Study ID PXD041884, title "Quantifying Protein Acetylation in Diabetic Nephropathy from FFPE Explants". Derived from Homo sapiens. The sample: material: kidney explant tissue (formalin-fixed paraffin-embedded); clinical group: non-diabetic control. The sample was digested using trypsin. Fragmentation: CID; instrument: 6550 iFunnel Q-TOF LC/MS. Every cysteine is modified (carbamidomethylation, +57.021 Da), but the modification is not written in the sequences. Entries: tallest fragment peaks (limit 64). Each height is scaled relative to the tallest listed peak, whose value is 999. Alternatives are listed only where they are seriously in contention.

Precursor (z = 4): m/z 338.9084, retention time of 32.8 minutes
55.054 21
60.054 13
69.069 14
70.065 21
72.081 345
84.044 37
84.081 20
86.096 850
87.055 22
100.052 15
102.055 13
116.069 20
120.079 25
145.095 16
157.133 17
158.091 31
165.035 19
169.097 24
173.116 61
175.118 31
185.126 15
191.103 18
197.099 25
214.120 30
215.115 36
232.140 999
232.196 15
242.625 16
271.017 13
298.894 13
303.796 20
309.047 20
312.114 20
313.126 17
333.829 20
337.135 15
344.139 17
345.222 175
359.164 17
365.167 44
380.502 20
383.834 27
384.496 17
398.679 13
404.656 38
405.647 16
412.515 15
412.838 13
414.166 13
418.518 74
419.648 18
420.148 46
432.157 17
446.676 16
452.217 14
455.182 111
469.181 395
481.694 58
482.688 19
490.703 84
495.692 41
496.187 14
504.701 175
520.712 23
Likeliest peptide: VNVDEVGGEALGR with a calcium ion in place of two protons (+37.947 Da) (unlocalised), 90%
Precursor neutral mass: 1351.604 Da
Explained peaks: 72.081 -> imm V; 84.044 -> imm E-H2O; 86.096 -> imm L/I; 87.055 -> imm N; 102.055 -> imm E; 157.133 -> internal-AL-CO; 158.091 -> y1-NH3; 173.116 -> y3++; 175.118 -> y1; 185.126 -> internal-AL; 214.120 -> b2; 215.115 -> y2-NH3; 232.140 -> y2; 345.222 -> y3; 398.679 -> y8++; 520.712 -> y10++